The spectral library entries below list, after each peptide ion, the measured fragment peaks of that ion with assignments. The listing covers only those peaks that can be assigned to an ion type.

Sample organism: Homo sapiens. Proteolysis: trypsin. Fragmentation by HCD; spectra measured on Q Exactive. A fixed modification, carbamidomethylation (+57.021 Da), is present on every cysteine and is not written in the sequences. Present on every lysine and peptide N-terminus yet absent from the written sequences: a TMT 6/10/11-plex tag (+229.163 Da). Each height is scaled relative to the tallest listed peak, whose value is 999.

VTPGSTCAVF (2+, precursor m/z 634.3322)
120.081 120 imm(F)
133.043 442 imm(C(cam))
143.118 113 int. AV-CO
166.086 172 y1+
171.113 39 int. AV
204.080 84 int. CA-CO
224.103 45 int. PGS-H2O
230.170 124 intact tag
232.075 87 int. CA
242.114 85 int. PGS
265.155 135 y2+
301.244 82 a1+
329.239 249 b1+
331.144 43 int. CAV
402.292 43 a2+
412.276 70 b2-H2O+
430.287 999 b2+
584.362 988 b4+
643.399 86 a5+
653.383 300 b5-H2O+
671.394 743 b5+
744.447 91 a6+
754.431 470 b6-H2O+
772.441 426 b6+
904.477 193 a7+
914.462 44 b7-H2O+
932.472 492 b7+
975.514 284 a8+
1003.509 357 b8+
How sure: 99%

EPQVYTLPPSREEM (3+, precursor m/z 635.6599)
136.076 469 imm(Y)
185.092 33 int. PS
226.119 70 int. PQ
230.170 282 intact tag
247.108 99 int. YT-H2O
265.118 48 int. YT
325.187 45 int. PQV
359.214 248 b1+
374.669 64 y6++
423.195 141 y7++
438.246 42 int. PPSR
456.267 35 b2+
556.330 97 a3+
584.325 771 b3+
651.277 55 y5+
655.399 175 a4+
666.367 46 b4-NH3+
683.395 614 b4+
696.332 43 int. PPSREE
748.331 354 y6+
827.373 42 y7-H2O+
828.358 67 y7-NH3+
845.384 999 y7+
846.458 163 b5+
929.495 277 b6-H2O+
947.505 106 b6+
958.469 80 y8+
1059.515 111 y9+
How sure: 99%